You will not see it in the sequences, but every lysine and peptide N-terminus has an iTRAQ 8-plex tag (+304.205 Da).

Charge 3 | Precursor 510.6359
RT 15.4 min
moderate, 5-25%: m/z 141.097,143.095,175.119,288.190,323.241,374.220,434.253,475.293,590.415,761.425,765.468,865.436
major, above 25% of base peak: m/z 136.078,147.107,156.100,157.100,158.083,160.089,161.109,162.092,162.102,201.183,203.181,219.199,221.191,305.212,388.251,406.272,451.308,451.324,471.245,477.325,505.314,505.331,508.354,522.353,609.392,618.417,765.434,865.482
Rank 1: TVLTSDTGK (99%)
Elemental formula: C52[13C]14H116N16[15N]2O22
Theoretical neutral mass: 1528.8922 Da
Precursor error: -4.1 ppm
Share of listed intensity explained: 25%
Bonds covered: 6 of 8
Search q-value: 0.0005
From protein: Cation:proton antiporter (TEU_08500, A0A097QV64)
Precursor neutral mass: 1528.886 Da
Peaks accounted for:
ion	m/z
b2	505.33
y1	451.32
y2	508.35
y3^2	305.21
y3	609.39
b1	406.27
b3	618.42
a2	477.33
precursor^2	765.47
a3	590.42

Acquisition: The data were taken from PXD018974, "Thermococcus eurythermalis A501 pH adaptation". The sample originates from Thermococcus eurythermalis. Recorded for this sample: strain: A501; material: cells; medium: Thermococcales rich medium; time: mid-exponential phase; mixed conditions: pH 4, pH 7 (control), pH 9; genome: CP008887-CP008888. Proteolysis was carried out with trypsin. The data come from TripleTOF 5600.